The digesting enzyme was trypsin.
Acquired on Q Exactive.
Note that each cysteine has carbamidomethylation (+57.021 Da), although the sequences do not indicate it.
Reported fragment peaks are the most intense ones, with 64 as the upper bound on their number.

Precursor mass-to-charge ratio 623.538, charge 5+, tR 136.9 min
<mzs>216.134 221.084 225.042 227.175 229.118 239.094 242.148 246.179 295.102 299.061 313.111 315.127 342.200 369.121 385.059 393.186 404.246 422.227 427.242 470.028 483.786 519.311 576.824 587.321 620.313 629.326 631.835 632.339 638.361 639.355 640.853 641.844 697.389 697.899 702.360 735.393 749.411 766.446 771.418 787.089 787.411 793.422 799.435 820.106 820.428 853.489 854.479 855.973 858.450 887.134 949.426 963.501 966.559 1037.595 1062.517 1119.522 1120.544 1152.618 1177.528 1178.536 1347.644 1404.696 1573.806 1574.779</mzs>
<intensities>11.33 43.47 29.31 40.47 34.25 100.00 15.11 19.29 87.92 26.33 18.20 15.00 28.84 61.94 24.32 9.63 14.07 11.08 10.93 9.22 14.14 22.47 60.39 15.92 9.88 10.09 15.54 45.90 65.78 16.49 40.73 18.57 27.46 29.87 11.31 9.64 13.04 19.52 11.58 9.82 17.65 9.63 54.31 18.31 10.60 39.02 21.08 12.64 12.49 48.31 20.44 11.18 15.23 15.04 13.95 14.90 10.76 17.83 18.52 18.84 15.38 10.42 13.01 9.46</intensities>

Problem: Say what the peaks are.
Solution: 246.179 y(2); 404.246 y(4); 638.361 y(6); 766.446 y(7); 853.489 y(8); 427.242 y(8)^2+; 966.559 y(9); 483.786 y(9)^2+; 1037.595 y(10); 519.311 y(10)^2+; 1152.618 y(11); 576.824 y(11)^2+; 640.853 y(12)^2+; 697.389 y(13)^2+; 799.435 y(15)^2+; 855.973 y(16)^2+; 887.134 y(24)^3+; 227.175 b(2); 342.200 b(3); 587.321 b(10)^2+; 702.360 b(12)^2+; 1573.806 b(14); 787.411 b(14)^2+; 858.450 b(23)^3+; 631.835 y(12)-H2O^2+; 632.339 y(12)-NH3^2+; 629.326 b(11)-NH3^2+; 216.134 int SK; 229.118 int ID; 242.148 int LQ; 315.127 int QDA; 393.186 int PHGT

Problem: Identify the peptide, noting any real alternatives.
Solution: IIDISDVFRNTEIGFLQDALSKPHGTVK (almost certain)

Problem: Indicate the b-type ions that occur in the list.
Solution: b2, b3, b10, b12, b14 and b23.

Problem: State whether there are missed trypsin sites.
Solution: 1 in total, after R9.